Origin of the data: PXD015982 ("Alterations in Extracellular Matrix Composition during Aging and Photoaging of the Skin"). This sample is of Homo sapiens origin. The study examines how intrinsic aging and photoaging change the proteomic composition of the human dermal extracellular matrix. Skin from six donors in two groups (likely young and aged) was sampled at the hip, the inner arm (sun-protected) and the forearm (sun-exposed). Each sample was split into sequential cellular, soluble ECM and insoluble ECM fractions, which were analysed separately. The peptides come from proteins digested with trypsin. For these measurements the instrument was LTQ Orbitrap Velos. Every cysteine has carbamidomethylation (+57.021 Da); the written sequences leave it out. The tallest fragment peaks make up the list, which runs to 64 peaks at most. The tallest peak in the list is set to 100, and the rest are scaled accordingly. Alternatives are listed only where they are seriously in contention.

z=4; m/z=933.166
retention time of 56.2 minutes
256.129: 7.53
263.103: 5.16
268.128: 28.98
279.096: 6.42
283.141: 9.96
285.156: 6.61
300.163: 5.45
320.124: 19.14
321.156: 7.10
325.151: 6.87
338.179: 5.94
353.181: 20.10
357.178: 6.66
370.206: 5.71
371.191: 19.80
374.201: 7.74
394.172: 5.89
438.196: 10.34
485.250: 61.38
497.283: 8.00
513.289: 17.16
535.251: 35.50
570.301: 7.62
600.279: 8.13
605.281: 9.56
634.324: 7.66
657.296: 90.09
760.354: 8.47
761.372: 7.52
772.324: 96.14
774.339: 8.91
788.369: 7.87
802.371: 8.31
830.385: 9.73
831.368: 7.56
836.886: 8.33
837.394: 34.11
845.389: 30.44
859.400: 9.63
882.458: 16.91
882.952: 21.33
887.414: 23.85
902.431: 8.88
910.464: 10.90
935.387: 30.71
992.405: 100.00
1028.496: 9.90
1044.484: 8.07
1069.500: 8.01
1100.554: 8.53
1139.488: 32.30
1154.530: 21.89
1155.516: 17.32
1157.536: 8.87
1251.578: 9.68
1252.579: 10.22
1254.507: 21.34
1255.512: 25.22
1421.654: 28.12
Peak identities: 263.103 int DF, 268.128 int GPP(+15.99), 279.096 int YD, 283.141 b3, 320.124 int DFG, 321.156 y2-NH3, 325.151 int GPP(+15.99)G, 338.179 y2, 357.178 int P(+15.99)GVS, 438.196 int P(+15.99)GPP(+15.99)G, 485.250 y3, 535.251 int PP(+15.99)GPP(+15.99)G, 600.279 y4, 605.281 b6, 657.296 y5, 772.324 y6, 830.385 b9, 836.886 b19^2+, 887.414 b10, 935.387 y7, 992.405 y8, 1139.488 y9, 1154.530 b13, 1251.578 b14, 1252.579 b14 13C, 1254.507 y10, 1255.512 y10 13C, 1421.654 b16
Best candidate: GPQGHQGPAGPP(+15.99)GPP(+15.99)GPPGP(+15.99)P(+15.99)GVSGGGYDFGYDGDFYR, 25%; GPQGHQGPAGP(+15.99)PGPP(+15.99)GPP(+15.99)GPP(+15.99)GVSGGGYDFGYDGDFYR, 10%
Same sequence; the site is what is uncertain.
Precursor neutral mass: 3728.635 Da